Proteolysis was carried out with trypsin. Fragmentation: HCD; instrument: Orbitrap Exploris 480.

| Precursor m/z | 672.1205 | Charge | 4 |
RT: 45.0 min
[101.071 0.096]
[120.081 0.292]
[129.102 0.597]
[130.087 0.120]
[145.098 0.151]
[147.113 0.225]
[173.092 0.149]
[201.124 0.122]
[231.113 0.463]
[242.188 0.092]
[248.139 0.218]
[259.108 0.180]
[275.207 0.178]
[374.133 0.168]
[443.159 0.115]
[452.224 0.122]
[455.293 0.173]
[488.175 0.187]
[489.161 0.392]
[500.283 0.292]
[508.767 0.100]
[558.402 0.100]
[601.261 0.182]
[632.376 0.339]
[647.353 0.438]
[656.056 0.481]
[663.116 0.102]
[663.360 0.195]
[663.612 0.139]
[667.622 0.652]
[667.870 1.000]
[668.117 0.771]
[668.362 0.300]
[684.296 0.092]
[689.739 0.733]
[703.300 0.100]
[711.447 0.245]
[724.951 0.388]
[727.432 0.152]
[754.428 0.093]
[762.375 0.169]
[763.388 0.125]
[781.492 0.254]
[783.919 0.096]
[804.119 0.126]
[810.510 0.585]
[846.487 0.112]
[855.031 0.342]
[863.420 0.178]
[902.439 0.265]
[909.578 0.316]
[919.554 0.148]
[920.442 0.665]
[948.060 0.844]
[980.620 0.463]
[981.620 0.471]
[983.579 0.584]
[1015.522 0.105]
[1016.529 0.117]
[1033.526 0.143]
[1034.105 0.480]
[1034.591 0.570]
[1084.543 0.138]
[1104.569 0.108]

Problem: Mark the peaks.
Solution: y1 +K = 147.113, y2 +K = 275.207, y5 +GLI = 558.402, y12²⁺ = 724.951, y13²⁺ +L = 781.492, y14²⁺ +F = 855.031, y15²⁺ +E = 919.554, y16²⁺ +G = 948.060, y16³⁺ = 632.376, y17²⁺ +A = 983.579, y17³⁺ = 656.056, y18²⁺ +T = 1034.105, y18³⁺ = 689.739, y19³⁺ +I = 727.432, y21³⁺ +DD = 804.119, y1-H2O = 129.102, y1-NH3 = 130.087, b2-NH3 = 259.108, b3-NH3 = 374.133, b4-H2O = 488.175, b4-NH3 = 489.161, b5-H2O = 601.261, b6-NH3 = 703.300, b19-NH3²⁺ = 1084.543, a1 = 101.071, a2 = 248.139, prec-H2O⁴⁺ = 667.622, prec-NH3⁴⁺ = 667.870, int. TA-CO = 145.098, int. TA = 173.092, imm. F = 120.081, prec-NH3⁴⁺+i = 668.117, prec-NH3⁴⁺+2i = 668.362

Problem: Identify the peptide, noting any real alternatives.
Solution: QFDDITAGEFLHERLIELGLIKK, probability 99%
Probable co-eluting peptide: KLLDIAGVVALGTDFPVER (3+), giving b2 = 242.188, y4 = 500.283, y5 = 647.353, y6 = 762.375, b8 = 810.510, b9 = 909.578, y8 = 920.442, b10 = 980.620, y9 = 1033.526, y10 = 1104.569